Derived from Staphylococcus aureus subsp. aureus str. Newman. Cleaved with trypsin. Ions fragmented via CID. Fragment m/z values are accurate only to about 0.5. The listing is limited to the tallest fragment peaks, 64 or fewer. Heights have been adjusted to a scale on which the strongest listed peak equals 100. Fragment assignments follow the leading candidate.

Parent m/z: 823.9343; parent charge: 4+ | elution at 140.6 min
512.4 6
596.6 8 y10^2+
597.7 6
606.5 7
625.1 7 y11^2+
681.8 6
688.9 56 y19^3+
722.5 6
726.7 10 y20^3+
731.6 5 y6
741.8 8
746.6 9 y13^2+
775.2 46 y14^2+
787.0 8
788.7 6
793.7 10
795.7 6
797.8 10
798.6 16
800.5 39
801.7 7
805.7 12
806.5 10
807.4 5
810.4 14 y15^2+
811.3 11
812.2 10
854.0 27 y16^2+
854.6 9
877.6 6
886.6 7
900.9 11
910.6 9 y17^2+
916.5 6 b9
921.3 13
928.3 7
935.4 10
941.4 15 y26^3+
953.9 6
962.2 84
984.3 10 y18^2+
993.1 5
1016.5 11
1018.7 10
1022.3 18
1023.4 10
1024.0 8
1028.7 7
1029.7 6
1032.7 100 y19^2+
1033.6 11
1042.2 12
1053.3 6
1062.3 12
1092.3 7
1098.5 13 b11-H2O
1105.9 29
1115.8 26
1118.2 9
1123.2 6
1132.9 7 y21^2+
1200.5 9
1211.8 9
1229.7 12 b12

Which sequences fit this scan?
1) DLSGVSQTQISLPFISAGENGPLHLEVNLTR [secure]

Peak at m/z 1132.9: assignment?
m/z 1132.9 is y21^2+: the last 21 residues (SLPFISAGENGPLHLEVNLTR), charge 2+.

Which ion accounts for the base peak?
For m/z 1032.7, the assignment is y19^2+: the last 19 residues (PFISAGENGPLHLEVNLTR), charge 2+.

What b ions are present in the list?
b9 and b12.